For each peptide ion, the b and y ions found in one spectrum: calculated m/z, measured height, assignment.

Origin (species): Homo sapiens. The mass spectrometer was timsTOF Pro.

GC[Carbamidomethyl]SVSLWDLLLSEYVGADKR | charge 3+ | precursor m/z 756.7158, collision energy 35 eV
218.059 6 b2
303.214 36 y2
305.091 24 b3
404.160 19 b4
418.241 7 y3
489.278 16 y4
512.757 17 y9^2
546.299 100 y5
569.299 22 y10^2
604.276 25 b6
625.841 23 y11^2
645.368 6 y6
682.383 13 y12^2
739.896 12 y13^2
790.355 5 b7
808.431 25 y7
832.936 22 y14^2
889.478 38 y15^2
905.382 20 b8
932.994 28 y16^2
937.474 22 y8
982.528 5 y17^2
1018.466 14 b9
1024.506 10 y9
1026.044 23 y18^2
1137.590 22 y10
1244.634 14 b11
1250.674 6 y11
1478.785 5 y13

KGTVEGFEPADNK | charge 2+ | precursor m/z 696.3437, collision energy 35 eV
261.156 37 y2
287.171 24 b3
376.183 21 y3
386.240 27 b4
447.220 18 y4
515.282 44 b5
544.273 100 y5
572.304 17 b6
673.315 22 y6
719.372 17 b7
820.384 21 y7
848.415 99 b8
877.405 21 y8
1006.448 27 y9
1016.505 7 b10
1105.516 9 y10
1131.532 6 b11
1206.564 8 y11
1245.575 14 b12
1263.585 16 y12

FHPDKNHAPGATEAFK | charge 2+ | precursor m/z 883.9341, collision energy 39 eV
285.135 100 b2
294.181 29 y2
365.218 53 y3
497.214 52 b4
595.309 66 y5
666.346 51 y6
723.367 62 y7
739.352 59 b6
820.420 84 y8
876.411 26 b7
891.457 73 y9
947.448 30 b8
1028.516 24 y10
1142.559 55 y11

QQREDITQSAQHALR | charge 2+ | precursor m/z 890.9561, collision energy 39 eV
413.226 70 b3
496.299 100 y4
657.295 45 b5
782.427 70 y7
871.427 29 b7
910.485 29 y8
999.485 13 b8
1011.533 41 y9
1239.644 17 y11
1422.672 13 b12

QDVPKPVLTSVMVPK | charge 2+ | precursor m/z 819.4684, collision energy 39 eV
244.093 94 b2
244.166 87 y2
343.161 100 b3
343.234 54 y3
440.214 71 b4
474.274 100 y4
660.375 32 y6
761.423 37 y7
764.430 54 b7
874.507 40 y8
1065.594 51 b10
1070.628 66 y10
1164.662 15 b11
1295.703 16 b12
1295.776 34 y12

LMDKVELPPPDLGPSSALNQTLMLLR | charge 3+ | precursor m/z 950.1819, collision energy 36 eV
401.287 51 y3
463.754 86 b8^2
488.254 100 b4
512.281 83 b9^2
532.328 36 y4
551.326 60 y9^2
587.322 33 b5
618.321 18 b11^2
645.412 33 y5
674.863 36 b12^2
703.373 92 b13^2
716.365 21 b6
722.403 38 y13^2
746.459 44 y6
750.914 56 y14^2
751.900 53 b14^2
795.416 17 b15^2
807.456 35 y15^2
829.449 78 b7
838.932 35 b16^2
874.450 54 b17^2
874.518 17 y7
926.502 44 b8
930.992 64 b18^2
962.022 50 y18^2
988.014 82 b19^2
988.561 27 y8
1010.548 95 y19^2
1023.554 33 b9
1052.043 53 b20^2
1067.090 69 y20^2
1101.645 38 y9
1172.682 13 y10
1235.634 54 b11
1259.714 35 y11
1405.740 38 b13
1500.820 35 y14

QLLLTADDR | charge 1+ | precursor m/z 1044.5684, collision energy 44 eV
290.146 66 y2
569.366 53 b5
577.258 52 y5
690.342 100 y6
916.510 77 y8

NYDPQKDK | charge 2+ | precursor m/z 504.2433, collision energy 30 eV
262.140 62 y2
278.114 33 b2
390.235 41 y3
393.140 44 b3
490.193 67 b4
518.293 26 y4
615.346 100 y5
730.373 55 y6
893.436 8 y7

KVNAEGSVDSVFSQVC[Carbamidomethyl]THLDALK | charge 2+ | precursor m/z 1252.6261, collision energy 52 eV
331.234 21 y3
413.251 79 b4
446.261 43 y4
542.293 40 b5
559.345 40 y5
599.315 100 b6
686.347 45 b7
785.415 81 b8
797.452 43 y7
900.442 21 b9
957.482 58 y8
1056.551 43 y9
1086.543 19 b11
1184.609 19 y10
1271.641 70 y11
1418.710 57 y12
1547.770 51 b15